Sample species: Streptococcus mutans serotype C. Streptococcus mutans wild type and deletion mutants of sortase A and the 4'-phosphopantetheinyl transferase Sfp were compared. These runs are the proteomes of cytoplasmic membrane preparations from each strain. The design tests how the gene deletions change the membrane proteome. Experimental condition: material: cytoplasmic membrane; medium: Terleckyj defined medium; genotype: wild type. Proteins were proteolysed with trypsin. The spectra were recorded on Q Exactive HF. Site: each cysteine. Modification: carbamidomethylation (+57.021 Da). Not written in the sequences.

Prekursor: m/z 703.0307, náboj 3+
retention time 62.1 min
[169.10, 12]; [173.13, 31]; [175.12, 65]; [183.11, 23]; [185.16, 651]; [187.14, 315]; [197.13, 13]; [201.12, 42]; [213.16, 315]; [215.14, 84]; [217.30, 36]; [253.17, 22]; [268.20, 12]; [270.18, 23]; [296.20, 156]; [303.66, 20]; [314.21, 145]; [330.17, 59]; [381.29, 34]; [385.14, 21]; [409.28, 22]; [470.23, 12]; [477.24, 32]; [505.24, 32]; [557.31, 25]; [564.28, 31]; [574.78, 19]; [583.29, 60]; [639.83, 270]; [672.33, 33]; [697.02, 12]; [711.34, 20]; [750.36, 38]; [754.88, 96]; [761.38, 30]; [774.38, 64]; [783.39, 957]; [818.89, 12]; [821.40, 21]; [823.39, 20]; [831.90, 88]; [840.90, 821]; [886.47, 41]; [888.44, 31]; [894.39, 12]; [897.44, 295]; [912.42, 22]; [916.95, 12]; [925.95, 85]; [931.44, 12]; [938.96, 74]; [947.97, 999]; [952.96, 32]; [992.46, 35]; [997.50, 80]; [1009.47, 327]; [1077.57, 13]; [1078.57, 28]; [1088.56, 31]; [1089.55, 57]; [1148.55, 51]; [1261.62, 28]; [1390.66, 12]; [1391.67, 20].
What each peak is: 175.12 = y1; 477.24 = y5; 564.28 = y6; 711.34 = y7; 912.42 = y10; 1009.47 = y11; 505.24 = y11++; 583.29 = y12++; 639.83 = y13++; 754.88 = y15++; 783.39 = y16++; 840.90 = y17++; 897.44 = y18++; 947.97 = y19++; 997.50 = y20++; 213.16 = b2; 314.21 = b3; 1148.55 = y12-NH3; 574.78 = y12-NH3++; 1261.62 = y13-NH3; 1390.66 = y14-NH3; 774.38 = y16-H2O++; 831.90 = y17-H2O++; 888.44 = y18-H2O++; 938.96 = y19-H2O++; 296.20 = b3-H2O; 409.28 = b4-H2O; 185.16 = a2; 697.02 = prec-H2O+++; 173.13 = int. VT-CO; 183.11 = int. VT-H2O; 187.14 = int. TL-CO; 197.13 = int. TL-H2O; 201.12 = int. VT; 215.14 = int. TL; 330.17 = int. TLD
Proposed peptide: LVTLDGTEIRPGGSFSGGTSR [0.99]
PTMs: none | Formula: C89H147N27O32 | Bond coverage: 14 of 20 | Protein match: Chromosome partition protein Smc (smc, A0AAX1K2Y6) | Stretches of unproven order: T7-E8, G12-S14, G17-S20